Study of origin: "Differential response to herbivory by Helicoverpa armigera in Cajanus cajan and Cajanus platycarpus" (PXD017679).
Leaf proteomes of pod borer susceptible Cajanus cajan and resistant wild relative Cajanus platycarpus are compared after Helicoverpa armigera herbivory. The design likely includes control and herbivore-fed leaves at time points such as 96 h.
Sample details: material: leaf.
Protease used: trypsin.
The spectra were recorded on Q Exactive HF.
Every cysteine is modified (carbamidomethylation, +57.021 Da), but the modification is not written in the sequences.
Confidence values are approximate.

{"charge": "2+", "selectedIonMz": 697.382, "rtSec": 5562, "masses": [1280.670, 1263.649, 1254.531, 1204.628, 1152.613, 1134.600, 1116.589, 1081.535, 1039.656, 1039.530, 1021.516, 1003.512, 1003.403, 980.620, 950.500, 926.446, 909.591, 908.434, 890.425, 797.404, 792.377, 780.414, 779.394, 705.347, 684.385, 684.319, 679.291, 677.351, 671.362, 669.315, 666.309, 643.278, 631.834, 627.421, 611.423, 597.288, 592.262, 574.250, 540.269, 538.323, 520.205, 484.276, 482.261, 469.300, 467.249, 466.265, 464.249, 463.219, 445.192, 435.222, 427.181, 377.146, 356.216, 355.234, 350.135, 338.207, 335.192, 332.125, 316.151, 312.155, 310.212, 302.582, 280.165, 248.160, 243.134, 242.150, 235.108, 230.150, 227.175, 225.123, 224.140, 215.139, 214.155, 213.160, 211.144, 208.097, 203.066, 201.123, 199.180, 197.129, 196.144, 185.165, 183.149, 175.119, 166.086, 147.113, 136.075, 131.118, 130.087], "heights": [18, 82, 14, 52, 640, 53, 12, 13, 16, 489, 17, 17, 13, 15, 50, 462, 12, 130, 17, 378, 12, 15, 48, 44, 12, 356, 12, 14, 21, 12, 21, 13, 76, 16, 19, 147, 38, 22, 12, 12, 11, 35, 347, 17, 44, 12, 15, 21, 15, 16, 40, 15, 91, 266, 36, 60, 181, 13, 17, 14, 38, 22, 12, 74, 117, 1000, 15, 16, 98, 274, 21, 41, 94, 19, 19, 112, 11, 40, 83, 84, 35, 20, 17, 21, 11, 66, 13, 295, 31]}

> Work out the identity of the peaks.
{"y1": 147.113, "y2": 248.160, "y3": 335.192, "y4": 482.261, "y5": 597.288, "y6": 684.319, "y7": 797.404, "y8": 926.446, "y9": 1039.530, "y10": 1152.613, "y11": 1280.670, "b2": 242.150, "b3": 355.234, "y1-NH3": 130.087, "y2-H2O": 230.150, "y4-H2O": 464.249, "y6-H2O": 666.309, "y7-H2O": 779.394, "y8-H2O": 908.434, "y9-H2O": 1021.516, "y10-H2O": 1134.600, "y11-NH3": 1263.649, "y11-H2O++": 631.834, "b2-H2O": 224.140, "b2-NH3": 225.123, "b3-NH3": 338.207, "a2": 214.155, "internal LL-CO": 199.180, "internal LS": 201.123, "internal SD": 203.066, "internal LE-CO": 215.139, "internal LL": 227.175, "internal FS": 235.108, "internal LE": 243.134, "internal LSD": 316.151, "internal SDF-H2O": 332.125, "internal SDF": 350.135, "internal LLE": 356.216, "internal ELSD": 445.192, "internal LSDF": 463.219, "internal LLEL": 469.300, "internal QLLE": 484.276}

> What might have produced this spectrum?
IQLLELSDFSTK, probability 99%

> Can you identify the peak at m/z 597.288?
That peak, m/z 597.288, is y5: the last 5 residues (DFSTK), charge 1+.

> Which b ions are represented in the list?
b2 and b3.